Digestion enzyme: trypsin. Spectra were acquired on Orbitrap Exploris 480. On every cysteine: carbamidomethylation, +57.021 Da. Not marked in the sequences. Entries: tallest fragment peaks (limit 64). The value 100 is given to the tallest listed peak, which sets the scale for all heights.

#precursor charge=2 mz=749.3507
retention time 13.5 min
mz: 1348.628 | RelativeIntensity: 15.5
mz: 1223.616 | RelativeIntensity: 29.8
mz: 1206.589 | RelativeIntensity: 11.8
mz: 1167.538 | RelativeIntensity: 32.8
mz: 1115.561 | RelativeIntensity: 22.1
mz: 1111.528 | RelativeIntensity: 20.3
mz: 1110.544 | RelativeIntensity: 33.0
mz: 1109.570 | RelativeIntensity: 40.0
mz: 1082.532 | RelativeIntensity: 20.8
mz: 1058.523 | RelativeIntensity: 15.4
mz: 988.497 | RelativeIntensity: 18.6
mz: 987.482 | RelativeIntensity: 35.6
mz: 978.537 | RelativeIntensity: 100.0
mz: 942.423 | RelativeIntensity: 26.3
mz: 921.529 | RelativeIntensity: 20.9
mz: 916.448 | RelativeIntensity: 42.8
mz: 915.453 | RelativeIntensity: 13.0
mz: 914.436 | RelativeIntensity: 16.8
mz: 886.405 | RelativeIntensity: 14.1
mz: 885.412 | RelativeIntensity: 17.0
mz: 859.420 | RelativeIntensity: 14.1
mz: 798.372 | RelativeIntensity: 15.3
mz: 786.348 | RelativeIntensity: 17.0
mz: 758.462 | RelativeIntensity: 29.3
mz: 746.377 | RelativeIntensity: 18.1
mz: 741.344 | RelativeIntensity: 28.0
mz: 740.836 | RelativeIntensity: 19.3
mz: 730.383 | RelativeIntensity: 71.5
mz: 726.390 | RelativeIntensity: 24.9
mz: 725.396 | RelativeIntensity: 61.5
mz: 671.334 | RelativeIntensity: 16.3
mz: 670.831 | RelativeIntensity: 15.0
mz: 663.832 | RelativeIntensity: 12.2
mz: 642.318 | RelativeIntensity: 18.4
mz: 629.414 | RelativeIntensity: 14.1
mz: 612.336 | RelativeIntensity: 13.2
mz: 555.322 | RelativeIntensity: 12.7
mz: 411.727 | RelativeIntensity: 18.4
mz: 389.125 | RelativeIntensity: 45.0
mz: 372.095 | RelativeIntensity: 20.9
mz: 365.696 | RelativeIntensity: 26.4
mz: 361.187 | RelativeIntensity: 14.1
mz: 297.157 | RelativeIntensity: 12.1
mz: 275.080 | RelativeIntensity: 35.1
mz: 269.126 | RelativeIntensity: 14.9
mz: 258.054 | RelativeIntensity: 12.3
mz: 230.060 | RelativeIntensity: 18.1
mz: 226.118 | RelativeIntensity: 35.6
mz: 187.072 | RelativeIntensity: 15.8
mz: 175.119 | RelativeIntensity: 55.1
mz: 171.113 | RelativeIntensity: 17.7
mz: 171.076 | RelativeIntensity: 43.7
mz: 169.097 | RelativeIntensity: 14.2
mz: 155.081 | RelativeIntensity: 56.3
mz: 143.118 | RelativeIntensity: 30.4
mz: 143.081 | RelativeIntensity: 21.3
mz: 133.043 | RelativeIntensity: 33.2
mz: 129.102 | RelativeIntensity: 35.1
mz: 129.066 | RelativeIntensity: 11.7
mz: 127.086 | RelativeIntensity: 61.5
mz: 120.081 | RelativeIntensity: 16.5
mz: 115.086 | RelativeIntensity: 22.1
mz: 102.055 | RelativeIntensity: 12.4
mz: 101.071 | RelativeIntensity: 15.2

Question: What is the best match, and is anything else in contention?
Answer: CNNMGYEINKVR
Posterior probability: 0.99
Alternatives: none in contention

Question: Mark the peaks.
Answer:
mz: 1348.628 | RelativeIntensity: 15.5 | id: ?
mz: 1223.616 | RelativeIntensity: 29.8 | id: y10
mz: 1206.589 | RelativeIntensity: 11.8 | id: y10-17
mz: 1167.538 | RelativeIntensity: 32.8 | id: ?
mz: 1115.561 | RelativeIntensity: 22.1 | id: ?
mz: 1111.528 | RelativeIntensity: 20.3 | id: ?
mz: 1110.544 | RelativeIntensity: 33.0 | id: ?
mz: 1109.570 | RelativeIntensity: 40.0 | id: y9
mz: 1082.532 | RelativeIntensity: 20.8 | id: ?
mz: 1058.523 | RelativeIntensity: 15.4 | id: ?
mz: 988.497 | RelativeIntensity: 18.6 | id: ?
mz: 987.482 | RelativeIntensity: 35.6 | id: ?
mz: 978.537 | RelativeIntensity: 100.0 | id: y8
mz: 942.423 | RelativeIntensity: 26.3 | id: ?
mz: 921.529 | RelativeIntensity: 20.9 | id: y7
mz: 916.448 | RelativeIntensity: 42.8 | id: ?
mz: 915.453 | RelativeIntensity: 13.0 | id: ?
mz: 914.436 | RelativeIntensity: 16.8 | id: ?
mz: 886.405 | RelativeIntensity: 14.1 | id: ?
mz: 885.412 | RelativeIntensity: 17.0 | id: ?
mz: 859.420 | RelativeIntensity: 14.1 | id: ?
mz: 798.372 | RelativeIntensity: 15.3 | id: ?
mz: 786.348 | RelativeIntensity: 17.0 | id: ?
mz: 758.462 | RelativeIntensity: 29.3 | id: y6
mz: 746.377 | RelativeIntensity: 18.1 | id: ?
mz: 741.344 | RelativeIntensity: 28.0 | id: prec-17^2 M+1
mz: 740.836 | RelativeIntensity: 19.3 | id: prec-17^2
mz: 730.383 | RelativeIntensity: 71.5 | id: ?
mz: 726.390 | RelativeIntensity: 24.9 | id: ?
mz: 725.396 | RelativeIntensity: 61.5 | id: ?
mz: 671.334 | RelativeIntensity: 16.3 | id: ?
mz: 670.831 | RelativeIntensity: 15.0 | id: ?
mz: 663.832 | RelativeIntensity: 12.2 | id: ?
mz: 642.318 | RelativeIntensity: 18.4 | id: ?
mz: 629.414 | RelativeIntensity: 14.1 | id: y5
mz: 612.336 | RelativeIntensity: 13.2 | id: ?
mz: 555.322 | RelativeIntensity: 12.7 | id: ?
mz: 411.727 | RelativeIntensity: 18.4 | id: ?
mz: 389.125 | RelativeIntensity: 45.0 | id: b3
mz: 372.095 | RelativeIntensity: 20.9 | id: b3-17
mz: 365.696 | RelativeIntensity: 26.4 | id: ?
mz: 361.187 | RelativeIntensity: 14.1 | id: ?
mz: 297.157 | RelativeIntensity: 12.1 | id: ?
mz: 275.080 | RelativeIntensity: 35.1 | id: b2
mz: 269.126 | RelativeIntensity: 14.9 | id: ?
mz: 258.054 | RelativeIntensity: 12.3 | id: b2-17
mz: 230.060 | RelativeIntensity: 18.1 | id: ?
mz: 226.118 | RelativeIntensity: 35.6 | id: ?
mz: 187.072 | RelativeIntensity: 15.8 | id: ?
mz: 175.119 | RelativeIntensity: 55.1 | id: y1
mz: 171.113 | RelativeIntensity: 17.7 | id: ?
mz: 171.076 | RelativeIntensity: 43.7 | id: ?
mz: 169.097 | RelativeIntensity: 14.2 | id: ?
mz: 155.081 | RelativeIntensity: 56.3 | id: ?
mz: 143.118 | RelativeIntensity: 30.4 | id: ?
mz: 143.081 | RelativeIntensity: 21.3 | id: ?
mz: 133.043 | RelativeIntensity: 33.2 | id: a1
mz: 129.102 | RelativeIntensity: 35.1 | id: ?
mz: 129.066 | RelativeIntensity: 11.7 | id: ?
mz: 127.086 | RelativeIntensity: 61.5 | id: ?
mz: 120.081 | RelativeIntensity: 16.5 | id: ?
mz: 115.086 | RelativeIntensity: 22.1 | id: ?
mz: 102.055 | RelativeIntensity: 12.4 | id: imm E
mz: 101.071 | RelativeIntensity: 15.2 | id: ?

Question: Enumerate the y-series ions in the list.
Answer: y1, y5, y6, y7, y8, y9 and y10.

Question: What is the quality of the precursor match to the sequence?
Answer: +0.3 ppm, based on a calculated m/z of 749.3505.

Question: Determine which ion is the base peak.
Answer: m/z 978.537 is y8: the last 8 residues (GYEINKVR), charge 1+.